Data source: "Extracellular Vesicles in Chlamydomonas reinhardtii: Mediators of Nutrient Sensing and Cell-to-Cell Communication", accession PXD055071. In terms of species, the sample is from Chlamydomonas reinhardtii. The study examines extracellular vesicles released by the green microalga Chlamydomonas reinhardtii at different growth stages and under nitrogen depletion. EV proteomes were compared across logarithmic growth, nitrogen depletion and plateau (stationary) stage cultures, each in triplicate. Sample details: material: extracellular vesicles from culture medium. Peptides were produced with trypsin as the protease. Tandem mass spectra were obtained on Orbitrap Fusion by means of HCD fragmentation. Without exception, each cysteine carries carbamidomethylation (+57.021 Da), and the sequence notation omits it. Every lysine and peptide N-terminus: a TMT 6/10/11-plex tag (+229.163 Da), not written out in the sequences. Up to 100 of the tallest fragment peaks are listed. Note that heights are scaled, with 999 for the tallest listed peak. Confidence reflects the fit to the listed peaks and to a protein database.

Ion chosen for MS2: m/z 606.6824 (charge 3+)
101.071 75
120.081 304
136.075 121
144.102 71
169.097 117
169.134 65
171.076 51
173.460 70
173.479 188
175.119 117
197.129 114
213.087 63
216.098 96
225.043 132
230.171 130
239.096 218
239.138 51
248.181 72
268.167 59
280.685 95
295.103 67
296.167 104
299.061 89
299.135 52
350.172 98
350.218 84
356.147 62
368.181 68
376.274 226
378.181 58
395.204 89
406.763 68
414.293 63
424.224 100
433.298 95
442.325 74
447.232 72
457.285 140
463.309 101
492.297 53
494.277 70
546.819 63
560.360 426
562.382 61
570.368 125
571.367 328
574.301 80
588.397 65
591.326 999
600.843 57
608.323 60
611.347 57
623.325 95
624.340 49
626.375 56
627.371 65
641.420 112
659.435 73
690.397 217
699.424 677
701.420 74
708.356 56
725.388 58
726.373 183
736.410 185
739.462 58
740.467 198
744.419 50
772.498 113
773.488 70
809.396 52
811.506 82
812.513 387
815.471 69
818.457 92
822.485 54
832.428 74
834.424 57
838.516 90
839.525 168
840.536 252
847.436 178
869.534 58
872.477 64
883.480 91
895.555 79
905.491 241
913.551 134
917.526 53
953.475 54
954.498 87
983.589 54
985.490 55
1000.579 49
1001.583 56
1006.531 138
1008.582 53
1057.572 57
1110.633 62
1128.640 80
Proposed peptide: VLEQLTSQVPVYGR, confident
Mods: only the fixed ones
Calculated monoisotopic mass: 1817.0250 Da
Precursor mass error: +0.2 ppm
Intensity explained: 40%
Cleavages seen: 11 of 13
Residues whose order the peaks leave open: V1-L2, Y12-G13
Peak assignments: y5 = 591.326, b4 = 699.424, b5 = 812.513, b3 = 571.367, y8 = 905.491, y6 = 690.397, y13-18^2 = 736.410, y9 = 1006.531, b6 = 913.551, intact tag = 230.171, imm. Y = 136.075, y1 = 175.119, y5^2 = 296.167, y7 = 818.457, y3 = 395.204, y5-17 = 574.301, b8 = 1128.640, b6-18 = 895.555, imm. Q = 101.071, b2 = 442.325, y4 = 494.277, b8-18 = 1110.633, y3-17 = 378.181, b7 13C = 1001.583, b7 = 1000.579, y11^2 = 624.340